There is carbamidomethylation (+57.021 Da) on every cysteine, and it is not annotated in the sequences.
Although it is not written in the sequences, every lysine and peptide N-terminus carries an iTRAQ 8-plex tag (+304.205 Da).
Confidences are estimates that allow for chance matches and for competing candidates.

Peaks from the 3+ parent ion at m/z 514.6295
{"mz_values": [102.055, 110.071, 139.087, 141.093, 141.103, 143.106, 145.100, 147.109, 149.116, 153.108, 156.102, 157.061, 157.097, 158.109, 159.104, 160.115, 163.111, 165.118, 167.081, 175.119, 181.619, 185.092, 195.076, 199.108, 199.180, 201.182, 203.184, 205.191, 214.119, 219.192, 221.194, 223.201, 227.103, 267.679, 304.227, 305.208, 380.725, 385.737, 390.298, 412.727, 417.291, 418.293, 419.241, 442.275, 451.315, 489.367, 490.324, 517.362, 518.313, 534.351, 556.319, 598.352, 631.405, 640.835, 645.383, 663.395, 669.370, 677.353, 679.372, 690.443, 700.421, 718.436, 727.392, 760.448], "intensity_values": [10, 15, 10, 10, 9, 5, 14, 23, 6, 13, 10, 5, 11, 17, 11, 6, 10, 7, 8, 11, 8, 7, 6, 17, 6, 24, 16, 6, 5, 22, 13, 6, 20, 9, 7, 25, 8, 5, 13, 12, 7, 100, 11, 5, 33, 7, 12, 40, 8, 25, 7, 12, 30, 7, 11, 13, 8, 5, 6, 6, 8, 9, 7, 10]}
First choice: LVNSPEM(ox)K
Assignment confidence: 99%
Runners-up: none in contention
Formula: C53[13C]14H116N16[15N]2O20S
Calculated monoisotopic mass: 1540.8744 Da
Bonds covered: 7 of 7
Residues the ladder does not order: none
Assigned peaks: 451.315 = y1 +K, 598.352 = y2 +M(ox), 727.392 = y3 +E, 412.727 = y4^2 +P, 418.293 = b1 +L, 517.362 = b2 +V, 631.405 = b3 +N, 718.436 = b4 +S, 534.351 = y2-CH4SO, 663.395 = y3-CH4SO, 760.448 = y4-CH4SO, 380.725 = y4-CH4SO^2, 700.421 = b4-H2O, 390.298 = a1, 489.367 = a2, 690.443 = a4, 102.055 = imm. E, 305.208 = cleaved tag

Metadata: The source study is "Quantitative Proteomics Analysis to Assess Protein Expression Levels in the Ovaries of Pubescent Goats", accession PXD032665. Taxonomy: Capra hircus. The sample: strain: Anhui white goat; material: ovary; itraq mix: prepubertal and pubertal ovaries. Proteins were cut into peptides with trypsin. The peptides were measured on Q Exactive HF.